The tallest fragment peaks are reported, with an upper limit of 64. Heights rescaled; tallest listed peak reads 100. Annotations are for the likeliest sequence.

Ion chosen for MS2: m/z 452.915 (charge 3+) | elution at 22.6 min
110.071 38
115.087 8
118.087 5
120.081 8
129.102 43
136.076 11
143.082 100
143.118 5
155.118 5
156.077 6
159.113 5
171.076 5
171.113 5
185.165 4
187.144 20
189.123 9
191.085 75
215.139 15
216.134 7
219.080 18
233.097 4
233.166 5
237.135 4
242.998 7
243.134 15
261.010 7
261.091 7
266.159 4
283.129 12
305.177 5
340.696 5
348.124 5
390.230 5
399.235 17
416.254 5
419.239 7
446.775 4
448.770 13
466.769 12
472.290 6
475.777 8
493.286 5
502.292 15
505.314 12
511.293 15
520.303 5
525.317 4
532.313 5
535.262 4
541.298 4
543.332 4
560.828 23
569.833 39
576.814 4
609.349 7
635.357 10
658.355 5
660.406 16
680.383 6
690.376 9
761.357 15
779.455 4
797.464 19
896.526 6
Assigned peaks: imm H 110.071 | y1+ 118.087 | y3++ 159.113 | y2-H2O+ 171.113 | y2+ 189.123 | a2+ 191.085 | int(EL-CO) 215.139 | int(SK) 216.134 | b2+ 219.080 | int(ME-CO) 233.097 | int(VH) 237.135 | int(EL) 243.134 | int(ME) 261.091 | int(HK) 266.159 | b3+ 348.124 | y7-H2O++ 390.230 | y7++ 399.235 | y8++ 448.770 | int(KQSK) 472.290 | int(VHKQ) 493.286 | y9++ 505.314 | y5+ 532.313 | y10-H2O++ 560.828 | y10++ 569.833 | y11++ 635.357 | y6+ 660.406 | y7-H2O+ 779.455 | y7+ 797.464 | y8+ 896.526
Proposed sequence: SMELVHKQSKAV
Match confidence: 0.99
Modifications: none | Chemical formula: C58H101N17O18S | Explained intensity: 51% | Cleavages seen: 10 of 11 | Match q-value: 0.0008 | From protein: Cytoplasmic dynein 1 intermediate chain 2 (DYNC1I2, Q13409) | Position in protein: 421-432 | Order not fixed by the main ion series: Q8-S9

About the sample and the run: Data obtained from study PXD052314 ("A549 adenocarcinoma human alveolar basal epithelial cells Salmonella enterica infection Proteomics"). The study's record names Escherichia coli and Homo sapiens. Sample details: strain: A549; material: cells. The peptides went into the measurement without being digested by a protease. Measured on Orbitrap Exploris 480 (HCD).